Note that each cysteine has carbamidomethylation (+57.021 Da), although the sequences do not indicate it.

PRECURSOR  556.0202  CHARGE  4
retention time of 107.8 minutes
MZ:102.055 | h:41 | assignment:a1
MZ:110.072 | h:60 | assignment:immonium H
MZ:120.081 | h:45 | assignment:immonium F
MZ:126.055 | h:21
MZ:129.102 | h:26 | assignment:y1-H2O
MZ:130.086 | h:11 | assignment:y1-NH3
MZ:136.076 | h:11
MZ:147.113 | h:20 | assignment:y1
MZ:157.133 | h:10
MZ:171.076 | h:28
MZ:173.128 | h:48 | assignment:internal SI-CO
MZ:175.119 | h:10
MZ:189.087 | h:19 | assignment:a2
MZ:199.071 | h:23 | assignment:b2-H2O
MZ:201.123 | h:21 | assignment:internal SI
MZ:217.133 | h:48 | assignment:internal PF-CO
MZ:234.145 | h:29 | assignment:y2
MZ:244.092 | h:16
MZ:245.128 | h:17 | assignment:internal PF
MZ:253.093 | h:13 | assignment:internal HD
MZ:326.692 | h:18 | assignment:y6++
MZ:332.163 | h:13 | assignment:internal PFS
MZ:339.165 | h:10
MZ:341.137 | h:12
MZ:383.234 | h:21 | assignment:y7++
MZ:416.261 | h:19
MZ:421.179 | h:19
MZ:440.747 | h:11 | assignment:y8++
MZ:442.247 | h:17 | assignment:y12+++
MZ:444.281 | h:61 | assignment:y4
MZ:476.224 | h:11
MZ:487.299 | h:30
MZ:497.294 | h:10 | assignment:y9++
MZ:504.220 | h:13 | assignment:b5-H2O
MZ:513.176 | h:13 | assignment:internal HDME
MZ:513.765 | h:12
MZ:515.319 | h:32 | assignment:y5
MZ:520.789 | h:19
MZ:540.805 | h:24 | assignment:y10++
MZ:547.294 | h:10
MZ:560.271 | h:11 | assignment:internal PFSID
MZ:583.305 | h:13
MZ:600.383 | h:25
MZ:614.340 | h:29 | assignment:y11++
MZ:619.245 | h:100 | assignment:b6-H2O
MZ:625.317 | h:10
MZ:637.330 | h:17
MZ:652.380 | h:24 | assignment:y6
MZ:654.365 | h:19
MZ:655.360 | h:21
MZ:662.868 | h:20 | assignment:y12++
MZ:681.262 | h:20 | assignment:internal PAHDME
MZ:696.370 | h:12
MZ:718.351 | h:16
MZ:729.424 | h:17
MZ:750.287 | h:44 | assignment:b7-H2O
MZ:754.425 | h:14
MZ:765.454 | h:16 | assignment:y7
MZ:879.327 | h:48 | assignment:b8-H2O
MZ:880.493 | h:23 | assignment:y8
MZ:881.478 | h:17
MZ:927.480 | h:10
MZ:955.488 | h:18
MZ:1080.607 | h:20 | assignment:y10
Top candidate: ESPAHDMEPFSIDLHAPLSK
Posterior probability: 99%
Elemental formula: C98H149N25O32S; Theoretical neutral mass: 2220.0521 Da; Error: -0.2 ppm; Cleavages seen: 11 of 19; Neutral mass: 2220.052 Da

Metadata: The sample was prepared from Mus musculus. The sample: genotype: wild type; material: kidney; extract: integral membrane fraction (carbonate-extracted); time: adult. Digestion protease: trypsin.